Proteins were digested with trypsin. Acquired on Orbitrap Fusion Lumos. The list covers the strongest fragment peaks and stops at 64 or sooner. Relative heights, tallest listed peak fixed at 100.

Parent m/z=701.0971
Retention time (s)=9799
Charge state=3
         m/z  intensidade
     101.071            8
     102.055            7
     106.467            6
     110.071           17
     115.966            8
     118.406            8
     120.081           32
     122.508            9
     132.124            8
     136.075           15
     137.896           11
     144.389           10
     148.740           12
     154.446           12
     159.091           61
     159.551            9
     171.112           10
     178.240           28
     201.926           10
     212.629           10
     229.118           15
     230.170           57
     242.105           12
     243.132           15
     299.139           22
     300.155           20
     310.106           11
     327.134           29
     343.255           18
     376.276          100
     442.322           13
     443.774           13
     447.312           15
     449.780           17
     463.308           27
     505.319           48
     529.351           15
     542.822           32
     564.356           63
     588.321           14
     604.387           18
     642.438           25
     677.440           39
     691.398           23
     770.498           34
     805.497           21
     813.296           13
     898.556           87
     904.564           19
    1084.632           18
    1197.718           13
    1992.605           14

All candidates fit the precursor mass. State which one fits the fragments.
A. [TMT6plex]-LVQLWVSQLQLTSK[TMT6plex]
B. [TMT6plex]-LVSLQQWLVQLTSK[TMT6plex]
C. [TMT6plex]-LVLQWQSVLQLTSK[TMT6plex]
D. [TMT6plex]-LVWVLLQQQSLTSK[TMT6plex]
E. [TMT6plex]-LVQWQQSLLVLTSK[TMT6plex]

B, i.e. [TMT6plex]-LVSLQQWLVQLTSK[TMT6plex]. Series b and y, matched ions: 7 for A, 14 for B, 8 for C, 6 for D and 6 for E.

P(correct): 0.99
Fragment matches:
101.071  Q immonium
159.091  W immonium
230.170  whole tag
343.255  b1
376.276  y1
442.322  b2
463.308  y2
529.351  b3
564.356  y3
642.438  b4
677.440  y4
770.498  b5
805.497  y5
898.556  b6
904.564  y6
1084.632  b7
1197.718  b8